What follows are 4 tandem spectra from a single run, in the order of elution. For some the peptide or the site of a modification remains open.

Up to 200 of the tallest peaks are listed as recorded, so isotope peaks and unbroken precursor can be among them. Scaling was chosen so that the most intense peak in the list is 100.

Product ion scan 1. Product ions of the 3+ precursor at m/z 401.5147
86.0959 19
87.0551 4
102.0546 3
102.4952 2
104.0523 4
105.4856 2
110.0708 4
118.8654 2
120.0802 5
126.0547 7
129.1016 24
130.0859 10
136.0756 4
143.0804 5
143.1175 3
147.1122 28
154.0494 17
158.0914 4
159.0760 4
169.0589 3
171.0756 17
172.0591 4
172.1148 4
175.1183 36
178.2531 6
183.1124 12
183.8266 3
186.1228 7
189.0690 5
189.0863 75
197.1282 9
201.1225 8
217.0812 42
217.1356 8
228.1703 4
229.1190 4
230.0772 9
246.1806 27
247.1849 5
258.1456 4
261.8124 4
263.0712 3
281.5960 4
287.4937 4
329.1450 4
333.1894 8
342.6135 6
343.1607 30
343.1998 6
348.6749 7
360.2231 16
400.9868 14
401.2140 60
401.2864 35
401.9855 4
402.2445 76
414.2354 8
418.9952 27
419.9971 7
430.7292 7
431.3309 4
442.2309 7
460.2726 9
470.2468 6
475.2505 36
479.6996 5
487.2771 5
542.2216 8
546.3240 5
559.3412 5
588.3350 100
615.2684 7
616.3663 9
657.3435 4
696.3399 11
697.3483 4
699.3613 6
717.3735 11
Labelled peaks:
| m/z | ion |
|---|---|
| 175.1183 | y1 +R |
| 333.1894 | y3 +GT |
| 470.2468 | y4 +H |
| 696.3399 | y6 +PE |
| 348.6749 | y6²⁺ |
| 479.6996 | y8²⁺ +M[Oxidation]D |
| 158.0914 | y1-NH3 |
| 217.1356 | a2 |
| 86.0959 | imm. L/I |
| 102.0546 | imm. E |
| 104.0523 | imm. M |
| 110.0708 | imm. H |
| 697.3483 | y6 iso1 |
Best hit: MIM[Oxidation]DPEHGTR
Probability: 80%
Alternative assignments: M[Oxidation]IMDPEHGTR (prob. 5%)
Positional isomers that this scan does not fully resolve.
Measured neutral mass: 1201.522 Da

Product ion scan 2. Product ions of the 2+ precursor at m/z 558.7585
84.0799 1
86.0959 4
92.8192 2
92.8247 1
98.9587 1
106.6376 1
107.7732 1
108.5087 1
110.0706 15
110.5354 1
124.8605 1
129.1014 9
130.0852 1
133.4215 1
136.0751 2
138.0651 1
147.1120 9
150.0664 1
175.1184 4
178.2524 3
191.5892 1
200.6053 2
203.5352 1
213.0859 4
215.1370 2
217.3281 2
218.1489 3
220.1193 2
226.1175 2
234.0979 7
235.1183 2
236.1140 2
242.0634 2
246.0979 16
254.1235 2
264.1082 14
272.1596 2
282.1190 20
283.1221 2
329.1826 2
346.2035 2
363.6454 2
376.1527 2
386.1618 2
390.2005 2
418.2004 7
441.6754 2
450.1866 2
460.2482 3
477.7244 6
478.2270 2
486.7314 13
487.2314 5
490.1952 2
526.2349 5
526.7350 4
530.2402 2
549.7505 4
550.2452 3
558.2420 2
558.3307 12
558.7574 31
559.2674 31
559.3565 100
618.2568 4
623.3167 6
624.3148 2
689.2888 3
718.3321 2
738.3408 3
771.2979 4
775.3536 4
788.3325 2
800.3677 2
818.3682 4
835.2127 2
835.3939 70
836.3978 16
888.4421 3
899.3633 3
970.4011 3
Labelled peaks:
| m/z | ion |
|---|---|
| 147.1120 | y1 +K |
| 218.1489 | y2 +A |
| 346.2035 | y3 +Q |
| 835.3939 | y7 |
| 418.2004 | y7²⁺ |
| 486.7314 | y8²⁺ +H |
| 530.2402 | y9²⁺ +S |
| 282.1190 | b3 +GSH |
| 771.2979 | b7 |
| 386.1618 | b7²⁺ |
| 899.3633 | b8 +Q |
| 450.1866 | b8²⁺ |
| 970.4011 | b9 +A |
| 129.1014 | y1-H2O |
| 130.0852 | y1-NH3 |
| 329.1826 | y3-NH3 |
| 818.3682 | y7-NH3 |
| 477.7244 | y8-H2O²⁺ |
| 264.1082 | b3-H2O |
| 441.6754 | b8-NH3²⁺ |
| 254.1235 | a3 |
| 549.7505 | parent-H2O²⁺ |
| 550.2452 | parent-NH3²⁺ |
| 558.7574 | parent²⁺ |
| 490.1952 | int(C[+71.0371]LDS) |
| 84.0799 | imm. K-NH3 |
| 86.0959 | imm. L/I |
| 110.0706 | imm. H |
| 283.1221 | b3 iso1 |
| 478.2270 | y8-H2O²⁺ iso1 |
| 487.2314 | y8²⁺ iso1 |
| 836.3978 | y7 iso1 |
Best hit: GSHC[+71.0371]LDSQAK
Probability: 65%
Alternative assignments: GHSC[+71.0371]LDSQAK (prob. 10%); other (prob. 25%)
Two adjacent residues could be the other way round.
Measured neutral mass: 1115.502 Da

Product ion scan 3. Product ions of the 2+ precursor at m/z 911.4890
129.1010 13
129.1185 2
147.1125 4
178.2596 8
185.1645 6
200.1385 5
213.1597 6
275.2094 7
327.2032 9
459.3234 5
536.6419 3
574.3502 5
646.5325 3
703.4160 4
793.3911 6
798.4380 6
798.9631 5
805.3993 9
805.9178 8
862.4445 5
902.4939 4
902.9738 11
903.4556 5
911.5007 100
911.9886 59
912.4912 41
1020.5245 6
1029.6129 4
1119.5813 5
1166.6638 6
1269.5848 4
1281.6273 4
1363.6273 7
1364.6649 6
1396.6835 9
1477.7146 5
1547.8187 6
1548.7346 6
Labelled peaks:
| m/z | ion |
|---|---|
| 147.1125 | y1 +K |
| 275.2094 | y2 +K |
| 459.3234 | y4 +LA |
| 574.3502 | y5 +D |
| 1029.6129 | y9 |
| 1166.6638 | y10 +H |
| 1396.6835 | y12 +DD |
| 805.3993 | y14²⁺ +NV |
| 213.1597 | b2 +VL |
| 327.2032 | b3 +N |
| 793.3911 | b7 |
| 1020.5245 | b9 +NL |
| 1119.5813 | b10 +V |
| 1363.6273 | b12 +ED |
| 129.1010 | y1-H2O |
| 185.1645 | a2 |
| 902.4939 | parent-H2O²⁺ |
| 902.9738 | parent-NH3²⁺ |
| 200.1385 | int(AK) |
Best hit: VLNVDDHNLVEDLAKK
Probability: 99%
Modified residues: none; Share of listed intensity explained: 31%; Cleavages seen: 11 of 15; Measured neutral mass: 1820.963 Da

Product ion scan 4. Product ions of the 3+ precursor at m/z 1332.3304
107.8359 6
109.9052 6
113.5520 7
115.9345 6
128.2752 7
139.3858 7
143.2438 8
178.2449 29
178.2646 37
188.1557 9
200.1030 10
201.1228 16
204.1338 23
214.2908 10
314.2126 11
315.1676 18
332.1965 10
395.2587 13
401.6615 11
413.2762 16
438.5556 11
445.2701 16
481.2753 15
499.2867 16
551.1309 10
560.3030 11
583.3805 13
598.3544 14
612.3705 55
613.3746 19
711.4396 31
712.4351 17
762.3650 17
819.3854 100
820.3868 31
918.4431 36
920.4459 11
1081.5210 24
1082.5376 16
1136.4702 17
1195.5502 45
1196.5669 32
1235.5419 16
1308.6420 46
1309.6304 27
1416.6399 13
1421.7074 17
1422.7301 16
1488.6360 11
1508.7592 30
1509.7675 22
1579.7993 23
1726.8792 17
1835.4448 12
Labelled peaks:
| m/z | ion |
|---|---|
| 204.1338 | y2 +GK |
| 332.1965 | y3 +Q |
| 445.2701 | y4 +L |
| 560.3030 | y5 +D |
| 762.3650 | y7 +SD |
| 819.3854 | y8 +G |
| 918.4431 | y9 +V |
| 1081.5210 | y10 +Y |
| 1195.5502 | y11 +N |
| 1308.6420 | y12 +L |
| 1421.7074 | y13 +L |
| 1508.7592 | y14 +S |
| 1579.7993 | y15 +A |
| 1726.8792 | y16 +F |
| 499.2867 | b5 |
| 612.3705 | b6 +I |
| 711.4396 | b7 +V |
| 315.1676 | y3-NH3 |
| 481.2753 | b5-H2O |
| 200.1030 | int(AQ) |
| 201.1228 | int(SL) |
| 413.2762 | int(SLIV) |
| 613.3746 | b6 iso1 |
| 820.3868 | y8 iso1 |
| 1509.7675 | y14 iso1 |
Best hit: VAQSLIVPTNTGNM[Oxidation]YTASVYAAFASLLNYVGSDDLQGK
Probability: 90%
Modified residues: oxidation on M14; Share of listed intensity explained: 62%; Cleavages seen: 17 of 37; Measured neutral mass: 3993.969 Da

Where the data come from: Recorded for this sample: organism: Saccharomyces cerevisiae. Enzyme: trypsin. Ion dissociation was performed by HCD.